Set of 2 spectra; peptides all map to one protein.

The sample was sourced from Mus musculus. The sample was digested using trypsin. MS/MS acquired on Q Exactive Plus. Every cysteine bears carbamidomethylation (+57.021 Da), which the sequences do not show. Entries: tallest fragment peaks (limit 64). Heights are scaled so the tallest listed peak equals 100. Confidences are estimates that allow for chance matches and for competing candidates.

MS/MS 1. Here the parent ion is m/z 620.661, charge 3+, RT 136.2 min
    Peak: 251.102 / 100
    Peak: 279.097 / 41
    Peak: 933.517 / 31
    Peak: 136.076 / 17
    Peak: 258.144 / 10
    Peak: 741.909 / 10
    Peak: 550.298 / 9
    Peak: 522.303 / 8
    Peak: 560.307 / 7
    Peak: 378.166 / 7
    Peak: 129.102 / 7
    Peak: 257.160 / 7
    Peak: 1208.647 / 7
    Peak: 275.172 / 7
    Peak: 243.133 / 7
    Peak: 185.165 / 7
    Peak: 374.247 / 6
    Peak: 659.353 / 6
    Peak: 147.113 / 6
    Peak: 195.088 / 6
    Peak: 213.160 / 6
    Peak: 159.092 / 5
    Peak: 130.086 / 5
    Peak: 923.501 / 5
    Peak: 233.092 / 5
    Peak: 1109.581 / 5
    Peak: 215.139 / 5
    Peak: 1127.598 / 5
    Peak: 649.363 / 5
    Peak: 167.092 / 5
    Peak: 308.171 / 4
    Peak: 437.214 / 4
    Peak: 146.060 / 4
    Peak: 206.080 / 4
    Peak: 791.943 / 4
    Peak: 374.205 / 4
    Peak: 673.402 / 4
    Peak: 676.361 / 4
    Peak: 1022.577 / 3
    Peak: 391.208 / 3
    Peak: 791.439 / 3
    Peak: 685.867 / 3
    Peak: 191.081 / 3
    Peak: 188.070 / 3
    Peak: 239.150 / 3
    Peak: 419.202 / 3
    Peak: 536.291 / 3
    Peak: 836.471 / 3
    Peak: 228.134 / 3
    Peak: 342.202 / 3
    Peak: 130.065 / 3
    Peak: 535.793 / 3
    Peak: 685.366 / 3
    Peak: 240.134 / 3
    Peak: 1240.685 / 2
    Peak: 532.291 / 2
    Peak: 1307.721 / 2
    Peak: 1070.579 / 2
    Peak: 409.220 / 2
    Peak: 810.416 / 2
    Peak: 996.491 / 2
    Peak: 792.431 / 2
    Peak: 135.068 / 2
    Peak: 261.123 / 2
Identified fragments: y_1 at 147.113, y_2 at 275.172, y_5 at 673.402, y_6 at 836.471, y_7 at 933.517, y_8 at 1070.579, y_8 2+ at 535.793, y_9 at 1127.598, y_10 at 1240.685, y_11 2+ at 685.366, y_12 2+ at 741.909, y_13 2+ at 791.439, b_2 at 279.097, b_3 at 378.166, y_1-H2O at 129.102, y_1-NH3 at 130.086, y_2-H2O at 257.160, y_2-NH3 at 258.144, y_11-H2O 2+ at 676.361, a_2 at 251.102, int GH-CO at 167.092, int VL-CO at 185.165, int GH at 195.088, int VL at 213.160, int LE-CO at 215.139, int VQ at 228.134, int LE at 243.133, int PY at 261.123, int LGH at 308.171, int VLE at 342.202, int PYL at 374.205, int ELGH at 437.214, int PYLWV at 659.353, Y immonium at 136.076, W immonium at 159.092, y_8 2+ isotope at 536.291, y_11 2+ isotope at 685.867, y_13 2+ isotope at 791.943
Top hit: DYVLELGHPYLWVQK (very high)

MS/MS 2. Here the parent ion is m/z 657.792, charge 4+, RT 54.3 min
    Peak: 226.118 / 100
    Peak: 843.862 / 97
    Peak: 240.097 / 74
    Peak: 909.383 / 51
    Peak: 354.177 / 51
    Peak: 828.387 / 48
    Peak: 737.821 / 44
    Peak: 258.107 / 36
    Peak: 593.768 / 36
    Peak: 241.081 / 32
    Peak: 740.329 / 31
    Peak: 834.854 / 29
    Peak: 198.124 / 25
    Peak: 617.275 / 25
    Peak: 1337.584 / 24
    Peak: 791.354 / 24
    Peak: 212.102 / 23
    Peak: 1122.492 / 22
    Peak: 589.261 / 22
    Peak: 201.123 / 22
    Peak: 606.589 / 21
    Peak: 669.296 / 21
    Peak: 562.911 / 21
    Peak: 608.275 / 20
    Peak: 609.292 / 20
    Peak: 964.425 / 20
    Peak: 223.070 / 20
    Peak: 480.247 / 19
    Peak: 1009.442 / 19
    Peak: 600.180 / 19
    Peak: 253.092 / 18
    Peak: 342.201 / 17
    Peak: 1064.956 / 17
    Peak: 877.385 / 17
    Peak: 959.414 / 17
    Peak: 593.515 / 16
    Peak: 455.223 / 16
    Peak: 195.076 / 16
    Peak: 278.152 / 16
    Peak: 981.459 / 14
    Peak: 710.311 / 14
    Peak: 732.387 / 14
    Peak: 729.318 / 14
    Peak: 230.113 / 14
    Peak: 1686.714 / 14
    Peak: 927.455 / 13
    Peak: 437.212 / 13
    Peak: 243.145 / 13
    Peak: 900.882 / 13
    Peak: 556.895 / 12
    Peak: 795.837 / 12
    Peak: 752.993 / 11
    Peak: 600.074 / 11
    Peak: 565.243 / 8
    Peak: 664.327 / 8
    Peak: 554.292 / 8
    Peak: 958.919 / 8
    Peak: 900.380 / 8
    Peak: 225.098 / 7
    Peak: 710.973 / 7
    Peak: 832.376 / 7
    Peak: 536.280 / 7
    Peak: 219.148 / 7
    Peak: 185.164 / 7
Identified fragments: y_2 at 278.152, y_4 at 480.247, y_5 at 609.292, y_6 at 740.329, y_7 at 877.385, y_8 at 964.425, y_10 at 1122.492, y_12 at 1337.584, y_12 2+ at 669.296, y_13 2+ at 737.821, y_15 at 1686.714, y_15 2+ at 843.862, y_15 3+ at 562.911, y_16 2+ at 909.383, y_16 3+ at 606.589, y_17 2+ at 958.919, y_18 2+ at 1009.442, y_21 4+ at 593.515, b_2 at 258.107, y_13-NH3 2+ at 729.318, y_15-H2O 2+ at 834.854, y_16-H2O 2+ at 900.380, y_19-NH3 2+ at 1064.956, b_2-H2O at 240.097, b_2-NH3 at 241.081, a_2 at 230.113, int QP-CO at 198.124, int TV at 201.123, int HS at 225.098, int QP at 226.118, int DH at 253.092, int QPQ at 354.177, int PQQT at 455.223, int PQQTV at 554.292, y_21 4+ isotope at 593.768, y_16-H2O 2+ isotope at 900.882, y_17 2+ isotope at 959.414
Top hit: EQPQQTVMPDHSQSASHMETTMK (very high)

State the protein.
THO complex subunit 5 homolog (Thoc5, Q8BKT7).

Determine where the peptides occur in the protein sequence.
DYVLELGHPYLWVQK (432-446), EQPQQTVMPDHSQSASHMETTMK (455-477).

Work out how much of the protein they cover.
Covered: 38 of 683 residues = 6%.